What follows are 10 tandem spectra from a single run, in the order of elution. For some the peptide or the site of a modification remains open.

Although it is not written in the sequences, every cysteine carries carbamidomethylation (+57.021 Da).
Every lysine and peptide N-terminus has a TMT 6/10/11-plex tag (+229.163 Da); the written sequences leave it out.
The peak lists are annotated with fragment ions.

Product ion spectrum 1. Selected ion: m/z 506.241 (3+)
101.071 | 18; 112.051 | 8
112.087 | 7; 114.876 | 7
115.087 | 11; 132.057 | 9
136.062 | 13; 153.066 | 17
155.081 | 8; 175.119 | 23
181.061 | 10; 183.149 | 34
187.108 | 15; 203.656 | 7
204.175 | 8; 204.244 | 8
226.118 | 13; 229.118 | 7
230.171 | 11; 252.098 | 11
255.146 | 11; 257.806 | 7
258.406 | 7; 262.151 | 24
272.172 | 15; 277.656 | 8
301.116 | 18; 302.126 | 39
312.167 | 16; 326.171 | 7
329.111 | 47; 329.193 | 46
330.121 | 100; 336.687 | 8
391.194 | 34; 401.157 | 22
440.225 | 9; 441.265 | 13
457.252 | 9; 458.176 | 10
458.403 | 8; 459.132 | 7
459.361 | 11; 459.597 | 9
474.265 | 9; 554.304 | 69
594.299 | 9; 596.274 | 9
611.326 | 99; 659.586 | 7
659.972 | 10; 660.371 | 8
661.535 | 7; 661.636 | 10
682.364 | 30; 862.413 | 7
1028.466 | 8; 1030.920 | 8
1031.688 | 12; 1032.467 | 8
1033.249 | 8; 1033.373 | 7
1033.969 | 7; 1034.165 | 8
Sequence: no confident match

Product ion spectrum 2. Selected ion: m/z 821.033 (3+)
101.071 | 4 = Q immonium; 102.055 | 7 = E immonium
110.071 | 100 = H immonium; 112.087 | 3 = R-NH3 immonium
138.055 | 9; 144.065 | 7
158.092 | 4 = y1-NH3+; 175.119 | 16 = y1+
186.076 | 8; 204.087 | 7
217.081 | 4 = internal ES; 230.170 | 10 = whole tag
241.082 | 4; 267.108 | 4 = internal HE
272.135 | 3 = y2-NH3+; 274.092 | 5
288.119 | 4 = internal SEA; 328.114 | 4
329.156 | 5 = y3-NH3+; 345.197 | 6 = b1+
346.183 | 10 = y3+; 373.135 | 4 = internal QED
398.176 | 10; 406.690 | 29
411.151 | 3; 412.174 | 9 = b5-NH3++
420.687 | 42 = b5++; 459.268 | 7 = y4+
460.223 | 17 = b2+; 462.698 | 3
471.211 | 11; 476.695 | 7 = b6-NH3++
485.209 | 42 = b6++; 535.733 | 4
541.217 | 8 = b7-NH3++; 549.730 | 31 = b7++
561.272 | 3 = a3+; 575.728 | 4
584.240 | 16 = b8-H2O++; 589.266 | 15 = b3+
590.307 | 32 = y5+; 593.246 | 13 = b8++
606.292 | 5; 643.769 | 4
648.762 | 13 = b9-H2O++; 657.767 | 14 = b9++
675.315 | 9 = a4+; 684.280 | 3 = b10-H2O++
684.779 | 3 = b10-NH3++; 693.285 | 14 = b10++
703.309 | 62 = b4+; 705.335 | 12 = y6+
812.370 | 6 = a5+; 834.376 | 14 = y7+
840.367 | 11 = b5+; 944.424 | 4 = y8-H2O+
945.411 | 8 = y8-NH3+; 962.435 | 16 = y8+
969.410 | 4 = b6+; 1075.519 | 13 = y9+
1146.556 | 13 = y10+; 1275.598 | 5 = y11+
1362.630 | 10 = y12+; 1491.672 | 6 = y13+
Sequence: DDENHEESEALQEDMLGNR isolated at M+1, very high, 99%
Theoretical neutral mass: 2459.0710 Da
From protein: Cell division cycle and apoptosis regulator protein 1 (Ccar1, Q8CH18)
Residues the ladder does not order: G17-N18

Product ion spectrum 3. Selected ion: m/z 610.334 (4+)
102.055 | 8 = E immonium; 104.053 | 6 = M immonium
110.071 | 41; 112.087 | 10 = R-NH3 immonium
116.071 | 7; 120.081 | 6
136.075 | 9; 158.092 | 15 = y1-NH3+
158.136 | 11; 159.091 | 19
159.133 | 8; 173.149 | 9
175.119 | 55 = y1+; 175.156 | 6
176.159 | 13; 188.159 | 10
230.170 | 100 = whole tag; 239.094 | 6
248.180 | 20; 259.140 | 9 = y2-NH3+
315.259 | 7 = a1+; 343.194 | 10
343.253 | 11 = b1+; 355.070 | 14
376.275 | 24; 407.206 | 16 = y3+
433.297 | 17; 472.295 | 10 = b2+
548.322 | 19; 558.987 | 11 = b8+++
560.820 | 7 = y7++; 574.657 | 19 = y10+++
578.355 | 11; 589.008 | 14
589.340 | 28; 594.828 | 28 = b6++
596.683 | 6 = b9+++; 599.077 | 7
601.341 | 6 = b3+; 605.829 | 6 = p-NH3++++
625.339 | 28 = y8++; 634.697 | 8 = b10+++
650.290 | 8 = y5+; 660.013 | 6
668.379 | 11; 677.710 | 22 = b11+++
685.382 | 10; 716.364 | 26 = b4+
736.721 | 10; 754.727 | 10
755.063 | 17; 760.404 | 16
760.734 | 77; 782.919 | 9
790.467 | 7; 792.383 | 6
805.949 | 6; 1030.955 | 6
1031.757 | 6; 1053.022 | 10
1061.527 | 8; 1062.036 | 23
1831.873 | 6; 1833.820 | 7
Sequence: LEEDKDEKINEMTR isolated at M+1, very high, 99%
Theoretical neutral mass: 2436.3139 Da
From protein: Ankycorbin (Rai14, Q9EP71)
Residues the ladder does not order: K5-D6, M12-T13

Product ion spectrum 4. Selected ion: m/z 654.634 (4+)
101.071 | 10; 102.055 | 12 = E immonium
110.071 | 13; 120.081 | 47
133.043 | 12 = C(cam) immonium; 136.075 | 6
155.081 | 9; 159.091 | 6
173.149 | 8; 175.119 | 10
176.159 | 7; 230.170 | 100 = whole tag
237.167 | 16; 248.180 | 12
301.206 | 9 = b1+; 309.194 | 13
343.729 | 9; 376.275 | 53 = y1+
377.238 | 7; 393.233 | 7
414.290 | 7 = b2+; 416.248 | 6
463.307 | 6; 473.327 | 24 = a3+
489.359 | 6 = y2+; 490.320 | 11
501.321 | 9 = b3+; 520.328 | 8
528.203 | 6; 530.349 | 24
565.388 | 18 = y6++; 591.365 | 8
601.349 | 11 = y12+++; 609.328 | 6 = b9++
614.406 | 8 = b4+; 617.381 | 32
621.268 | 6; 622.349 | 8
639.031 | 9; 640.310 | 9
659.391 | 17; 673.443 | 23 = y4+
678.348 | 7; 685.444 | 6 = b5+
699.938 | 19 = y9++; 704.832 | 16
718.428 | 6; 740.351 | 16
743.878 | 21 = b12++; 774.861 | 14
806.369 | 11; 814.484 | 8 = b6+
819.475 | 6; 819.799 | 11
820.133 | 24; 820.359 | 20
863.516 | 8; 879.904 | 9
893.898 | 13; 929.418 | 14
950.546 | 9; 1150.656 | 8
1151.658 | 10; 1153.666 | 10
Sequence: ALSIAESCRPGDKVPSIK, very high, 99%
Theoretical neutral mass: 2614.5085 Da
From protein: Succinate dehydrogenase [ubiquinone] flavoprotein subunit, mitochondrial (Sdha, Q8K2B3)
Peptide ends: one end was not made by the enzyme
Residues the ladder does not order: S7-R9, P10-D12, K13-V14, P15-S16

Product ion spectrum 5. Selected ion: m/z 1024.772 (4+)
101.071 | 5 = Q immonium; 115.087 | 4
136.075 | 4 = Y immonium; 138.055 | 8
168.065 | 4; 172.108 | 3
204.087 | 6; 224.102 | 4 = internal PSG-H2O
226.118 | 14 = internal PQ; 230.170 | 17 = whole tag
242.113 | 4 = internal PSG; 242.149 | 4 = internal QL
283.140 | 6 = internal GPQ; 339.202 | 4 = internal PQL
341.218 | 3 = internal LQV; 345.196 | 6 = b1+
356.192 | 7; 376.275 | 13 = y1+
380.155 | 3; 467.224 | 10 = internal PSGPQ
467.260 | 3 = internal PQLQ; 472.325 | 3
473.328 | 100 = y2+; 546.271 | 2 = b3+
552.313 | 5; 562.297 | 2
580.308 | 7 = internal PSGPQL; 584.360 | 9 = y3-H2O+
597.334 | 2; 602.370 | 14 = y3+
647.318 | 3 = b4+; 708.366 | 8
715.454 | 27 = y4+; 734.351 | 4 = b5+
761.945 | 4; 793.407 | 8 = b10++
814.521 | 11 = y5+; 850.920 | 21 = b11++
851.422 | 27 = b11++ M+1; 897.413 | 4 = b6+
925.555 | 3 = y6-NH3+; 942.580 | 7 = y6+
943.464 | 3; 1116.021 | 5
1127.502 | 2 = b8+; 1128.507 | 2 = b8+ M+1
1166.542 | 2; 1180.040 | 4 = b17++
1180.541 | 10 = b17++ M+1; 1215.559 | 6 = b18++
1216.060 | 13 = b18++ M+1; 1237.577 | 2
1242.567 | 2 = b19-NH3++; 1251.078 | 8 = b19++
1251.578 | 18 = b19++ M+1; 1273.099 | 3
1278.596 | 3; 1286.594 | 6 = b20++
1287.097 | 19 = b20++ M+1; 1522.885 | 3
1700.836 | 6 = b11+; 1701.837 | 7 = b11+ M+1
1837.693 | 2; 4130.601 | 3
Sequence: DSNTSYTETKDPSCGQEAAAPSGPQLQVLEPK isolated at M+3, high, 85%; else DSNTSYTETKDPSCGQEAAAPSGPQ[Deamidated]LQVLEPK isolated at M+2, very low, 15%
Theoretical neutral mass: 4092.0566 Da
From protein: Apoptotic chromatin condensation inducer in the nucleus (Acin1, Q9JIX8)
Residues the ladder does not order: S2-N3, T7-E8, T9-K10, P12-E17, P21-L26

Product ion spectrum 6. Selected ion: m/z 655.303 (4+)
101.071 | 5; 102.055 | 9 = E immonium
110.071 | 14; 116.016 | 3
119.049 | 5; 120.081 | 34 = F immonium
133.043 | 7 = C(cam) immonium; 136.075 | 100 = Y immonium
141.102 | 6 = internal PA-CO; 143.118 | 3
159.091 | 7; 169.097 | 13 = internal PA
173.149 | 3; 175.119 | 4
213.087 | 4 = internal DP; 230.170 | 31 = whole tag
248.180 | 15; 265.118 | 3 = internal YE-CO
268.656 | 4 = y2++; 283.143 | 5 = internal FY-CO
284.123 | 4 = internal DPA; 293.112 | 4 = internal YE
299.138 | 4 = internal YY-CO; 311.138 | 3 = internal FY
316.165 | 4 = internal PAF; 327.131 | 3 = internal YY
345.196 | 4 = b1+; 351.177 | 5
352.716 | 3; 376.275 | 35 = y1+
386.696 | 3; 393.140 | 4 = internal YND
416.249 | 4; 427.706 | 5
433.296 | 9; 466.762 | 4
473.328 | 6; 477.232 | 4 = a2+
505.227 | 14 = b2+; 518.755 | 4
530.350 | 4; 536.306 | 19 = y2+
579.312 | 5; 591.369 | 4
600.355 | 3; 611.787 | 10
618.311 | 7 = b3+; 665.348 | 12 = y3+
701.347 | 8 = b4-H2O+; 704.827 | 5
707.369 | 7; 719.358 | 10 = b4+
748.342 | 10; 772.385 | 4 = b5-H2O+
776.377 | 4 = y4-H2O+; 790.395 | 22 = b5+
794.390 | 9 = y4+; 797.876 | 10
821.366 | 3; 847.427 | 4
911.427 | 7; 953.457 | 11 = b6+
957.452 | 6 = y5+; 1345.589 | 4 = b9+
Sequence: DCLTAYYNDPAFYEECK isolated at M+1, high, 95%
Theoretical neutral mass: 2616.1918 Da
From protein: COX assembly mitochondrial protein homolog (Cmc1, Q9CPZ8)
Residues the ladder does not order: Y7-D9, P10-F12

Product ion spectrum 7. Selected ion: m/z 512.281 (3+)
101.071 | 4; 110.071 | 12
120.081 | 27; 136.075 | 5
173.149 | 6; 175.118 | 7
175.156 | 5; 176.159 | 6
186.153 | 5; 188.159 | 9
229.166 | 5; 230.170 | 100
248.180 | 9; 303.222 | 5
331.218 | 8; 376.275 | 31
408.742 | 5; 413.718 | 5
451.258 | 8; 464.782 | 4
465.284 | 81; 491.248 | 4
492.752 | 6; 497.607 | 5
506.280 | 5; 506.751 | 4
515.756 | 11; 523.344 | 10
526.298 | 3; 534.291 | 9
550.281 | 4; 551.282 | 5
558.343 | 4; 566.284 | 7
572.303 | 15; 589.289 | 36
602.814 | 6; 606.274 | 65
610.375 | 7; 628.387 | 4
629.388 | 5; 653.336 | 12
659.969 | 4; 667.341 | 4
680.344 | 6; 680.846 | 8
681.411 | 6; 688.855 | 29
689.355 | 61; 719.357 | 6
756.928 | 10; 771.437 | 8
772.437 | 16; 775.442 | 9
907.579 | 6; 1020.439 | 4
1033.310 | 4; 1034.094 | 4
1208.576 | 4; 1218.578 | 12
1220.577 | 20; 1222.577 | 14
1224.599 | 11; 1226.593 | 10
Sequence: unidentified

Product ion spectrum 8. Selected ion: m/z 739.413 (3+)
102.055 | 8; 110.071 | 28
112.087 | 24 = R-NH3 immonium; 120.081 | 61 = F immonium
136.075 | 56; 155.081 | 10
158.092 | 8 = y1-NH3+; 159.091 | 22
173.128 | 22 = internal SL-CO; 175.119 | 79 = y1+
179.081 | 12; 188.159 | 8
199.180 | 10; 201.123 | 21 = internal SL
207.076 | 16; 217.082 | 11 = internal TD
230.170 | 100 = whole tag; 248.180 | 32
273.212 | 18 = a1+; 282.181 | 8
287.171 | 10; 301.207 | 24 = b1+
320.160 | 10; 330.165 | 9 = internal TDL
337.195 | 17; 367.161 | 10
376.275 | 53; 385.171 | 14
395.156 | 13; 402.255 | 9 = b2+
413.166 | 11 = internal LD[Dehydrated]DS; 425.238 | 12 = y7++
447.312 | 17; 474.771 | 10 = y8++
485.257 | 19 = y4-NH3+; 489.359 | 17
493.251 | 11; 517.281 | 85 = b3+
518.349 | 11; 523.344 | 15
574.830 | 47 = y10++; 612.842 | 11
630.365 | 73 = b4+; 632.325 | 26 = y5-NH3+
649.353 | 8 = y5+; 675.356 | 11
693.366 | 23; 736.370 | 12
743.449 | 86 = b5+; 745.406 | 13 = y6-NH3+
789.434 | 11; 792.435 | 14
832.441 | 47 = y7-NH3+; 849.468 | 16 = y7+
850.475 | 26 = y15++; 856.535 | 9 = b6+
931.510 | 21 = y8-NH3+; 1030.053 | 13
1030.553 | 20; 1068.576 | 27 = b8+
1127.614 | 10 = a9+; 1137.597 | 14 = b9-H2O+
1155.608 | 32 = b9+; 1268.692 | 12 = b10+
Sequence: ATDLLLD[Dehydrated]DSLVSLFGNRR, low, 45%; else ATDLLLDD[Dehydrated]SLVSLFGNRR, low, 45%
From protein: Peroxiredoxin-5, mitochondrial (Prdx5, P99029)

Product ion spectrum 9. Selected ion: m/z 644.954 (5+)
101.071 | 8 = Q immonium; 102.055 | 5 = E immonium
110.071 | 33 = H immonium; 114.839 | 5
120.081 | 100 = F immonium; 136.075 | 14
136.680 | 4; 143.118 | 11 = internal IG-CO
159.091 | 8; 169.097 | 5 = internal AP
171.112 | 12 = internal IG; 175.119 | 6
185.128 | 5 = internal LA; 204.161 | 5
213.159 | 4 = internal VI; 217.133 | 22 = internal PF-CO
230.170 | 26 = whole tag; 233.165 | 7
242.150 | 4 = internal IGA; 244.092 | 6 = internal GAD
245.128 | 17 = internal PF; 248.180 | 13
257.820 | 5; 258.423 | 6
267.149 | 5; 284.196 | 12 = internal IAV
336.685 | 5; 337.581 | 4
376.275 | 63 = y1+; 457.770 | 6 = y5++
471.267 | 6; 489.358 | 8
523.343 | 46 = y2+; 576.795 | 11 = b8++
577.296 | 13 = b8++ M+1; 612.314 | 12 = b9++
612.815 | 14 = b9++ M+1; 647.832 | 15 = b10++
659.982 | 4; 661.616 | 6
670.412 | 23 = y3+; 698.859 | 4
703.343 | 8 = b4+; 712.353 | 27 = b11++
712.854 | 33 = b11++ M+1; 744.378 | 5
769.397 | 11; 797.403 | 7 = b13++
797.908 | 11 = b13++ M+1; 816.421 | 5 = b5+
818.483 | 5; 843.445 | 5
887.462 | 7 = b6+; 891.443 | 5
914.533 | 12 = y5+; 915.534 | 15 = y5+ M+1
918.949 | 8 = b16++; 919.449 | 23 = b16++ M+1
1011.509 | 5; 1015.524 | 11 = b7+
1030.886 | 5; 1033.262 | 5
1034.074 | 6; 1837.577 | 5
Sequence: ESQELAQHAAEIGADGIAVIAPFFFK isolated at M+3, very high, 99%
Theoretical neutral mass: 3216.7225 Da
From protein: N-acetylneuraminate lyase (Npl, Q9DCJ9)
Residues the ladder does not order: E1-E4, I12-G13, A14-G16, I17-A21, P22-F23

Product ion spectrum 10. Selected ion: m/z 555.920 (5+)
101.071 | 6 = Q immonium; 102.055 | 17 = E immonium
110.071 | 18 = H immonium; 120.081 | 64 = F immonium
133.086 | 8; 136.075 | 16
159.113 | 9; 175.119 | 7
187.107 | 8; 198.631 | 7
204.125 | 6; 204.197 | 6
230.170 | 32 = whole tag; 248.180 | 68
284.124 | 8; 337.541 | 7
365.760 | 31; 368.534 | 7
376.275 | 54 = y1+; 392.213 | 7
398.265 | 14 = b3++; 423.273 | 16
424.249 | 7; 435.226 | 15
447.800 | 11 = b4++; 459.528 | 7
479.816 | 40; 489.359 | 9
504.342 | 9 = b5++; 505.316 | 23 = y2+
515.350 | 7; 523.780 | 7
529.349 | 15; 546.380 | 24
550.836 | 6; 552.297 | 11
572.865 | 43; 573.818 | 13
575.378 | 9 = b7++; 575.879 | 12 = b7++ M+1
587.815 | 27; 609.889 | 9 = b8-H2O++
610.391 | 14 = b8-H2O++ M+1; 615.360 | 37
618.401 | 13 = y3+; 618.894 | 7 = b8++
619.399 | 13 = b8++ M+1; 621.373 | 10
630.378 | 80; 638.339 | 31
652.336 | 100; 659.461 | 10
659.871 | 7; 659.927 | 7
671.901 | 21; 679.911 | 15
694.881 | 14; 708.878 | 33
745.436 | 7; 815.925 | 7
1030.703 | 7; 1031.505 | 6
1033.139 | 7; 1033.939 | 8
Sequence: KAHVLAASVEQATEN[Deamidated]FLEK isolated at M+2, low, 45%; else KAHVLAASVEQ[Deamidated]ATENFLEK isolated at M+2, very low, 30%

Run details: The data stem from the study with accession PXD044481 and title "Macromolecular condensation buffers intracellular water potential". The origin of the sample is Mus musculus. The sample: material: primary lung fibroblasts; tmt channels: control, hypoosmotic, hyperosmotic, low temperature, high temperature (duplicates) mixed in one run. Peptides were generated by digestion with trypsin. MS/MS on Q Exactive, fragmentation by HCD.